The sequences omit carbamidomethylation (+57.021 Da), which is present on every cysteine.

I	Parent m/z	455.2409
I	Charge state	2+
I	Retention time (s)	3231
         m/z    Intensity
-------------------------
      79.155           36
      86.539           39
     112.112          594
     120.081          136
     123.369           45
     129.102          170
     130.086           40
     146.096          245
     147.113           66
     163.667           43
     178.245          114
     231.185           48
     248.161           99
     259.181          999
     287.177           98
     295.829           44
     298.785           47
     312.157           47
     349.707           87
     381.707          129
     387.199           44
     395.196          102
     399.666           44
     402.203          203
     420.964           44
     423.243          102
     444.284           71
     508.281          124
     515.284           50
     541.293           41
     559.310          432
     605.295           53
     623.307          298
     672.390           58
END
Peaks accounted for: 147.113 = y1+ +K, 248.161 = y2+ +T, 395.196 = y3+ +M[Oxidation], 508.281 = y4+ +L, 623.307 = y5+ +D, 312.157 = y5++, 287.177 = b2+ +[Delta:H(2)C(2)]-FL, 402.203 = b3+ +D, 515.284 = b4+ +L, 129.102 = y1-H2O+, 130.086 = y1-NH3+, 444.284 = y4-CH4SO+, 559.310 = y5-CH4SO+, 605.295 = y5-H2O+, 672.390 = y6-CH4SO+, 146.096 = a1+, 259.181 = a2+, 423.243 = prec-CH4SO++, 120.081 = imm. F
Assignment: [Delta:H(2)C(2)]-FLDLM[Oxidation]TK, probability 85%
PTMs: an acetaldehyde adduct on the N-terminus and oxidation on M5; Calculated monoisotopic mass: 908.4677 Da; Precursor mass error: -0.5 ppm; Intensity explained: 71%; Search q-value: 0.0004; Order not shown by the fragments: F1-L2

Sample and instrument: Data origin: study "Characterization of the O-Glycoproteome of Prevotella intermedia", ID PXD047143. Species: Prevotella intermedia ATCC 25611 = DSM 20706. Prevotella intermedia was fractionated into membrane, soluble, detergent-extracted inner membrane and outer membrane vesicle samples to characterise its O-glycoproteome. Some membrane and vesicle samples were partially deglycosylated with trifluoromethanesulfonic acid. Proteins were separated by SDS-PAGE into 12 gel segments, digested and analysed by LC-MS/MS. The enzyme used for digestion was trypsin. Instrument = Orbitrap Fusion Lumos.